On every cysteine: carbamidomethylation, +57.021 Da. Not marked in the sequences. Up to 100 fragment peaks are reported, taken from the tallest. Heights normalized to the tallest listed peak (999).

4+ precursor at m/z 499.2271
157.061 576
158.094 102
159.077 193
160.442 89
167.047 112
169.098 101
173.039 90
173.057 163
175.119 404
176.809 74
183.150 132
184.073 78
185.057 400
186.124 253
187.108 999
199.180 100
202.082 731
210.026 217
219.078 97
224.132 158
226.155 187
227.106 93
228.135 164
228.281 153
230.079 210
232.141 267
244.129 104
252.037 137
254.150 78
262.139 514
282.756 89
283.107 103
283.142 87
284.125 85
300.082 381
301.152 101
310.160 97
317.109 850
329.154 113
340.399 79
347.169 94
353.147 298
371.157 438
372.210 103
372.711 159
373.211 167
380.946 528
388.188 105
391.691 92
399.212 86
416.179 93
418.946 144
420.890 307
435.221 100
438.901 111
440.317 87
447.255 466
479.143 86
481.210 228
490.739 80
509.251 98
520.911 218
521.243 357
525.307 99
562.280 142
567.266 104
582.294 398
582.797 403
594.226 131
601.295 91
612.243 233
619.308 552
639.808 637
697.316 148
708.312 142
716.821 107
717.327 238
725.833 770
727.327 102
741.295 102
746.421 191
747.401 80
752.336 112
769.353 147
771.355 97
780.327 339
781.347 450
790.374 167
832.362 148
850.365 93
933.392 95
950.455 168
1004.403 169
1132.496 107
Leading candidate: SNDVQGDDGRPAYGDGKDK, 99%
Molecular formula: C80H124N26O34; Theoretical neutral mass: 1992.8773 Da; Intensity explained: 51%; Measured neutral mass: 1992.879 Da; Peptide ends: one end was not made by the enzyme; Stretches of unproven order: S1-N2, G9-R10, P11-A12, G16-K17, D18-K19
Matched peaks: y3-NH3(2+) at 187.108; b3 at 317.109; y14(2+) at 725.833; b2 at 202.082; y12(2+) at 639.808; y6 at 619.308; y2 at 262.139; y4 at 447.255; y15-NH3(2+) at 781.347; y11(2+) iso1 at 582.797; b2-NH3 at 185.057; y11(2+) at 582.294; b3-NH3 at 300.082; int GK at 186.124; y14-NH3(2+) at 717.327; int ND at 230.079; y9 at 950.455; y3-NH3 at 373.211; int VQ at 228.135; int GD at 173.057; y4(2+) at 224.132; y13(2+) at 697.316; y5 at 562.280; b14(2+) at 716.821; y2-H2O at 244.129; int PA at 169.098; y6-H2O(2+) at 301.152; y6(2+) at 310.160; b4 at 416.179; y7(2+) at 391.691; y6-H2O at 601.295; b2-H2O at 184.073

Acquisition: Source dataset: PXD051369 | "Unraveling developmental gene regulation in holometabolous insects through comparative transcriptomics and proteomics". Sample source (organism): Bombyx mori. Sample conditions: material: whole animal; time: egg, freshly laid (white); stage: egg. Proteins were cut into peptides with trypsin. These are HCD spectra acquired on Orbitrap Exploris 480.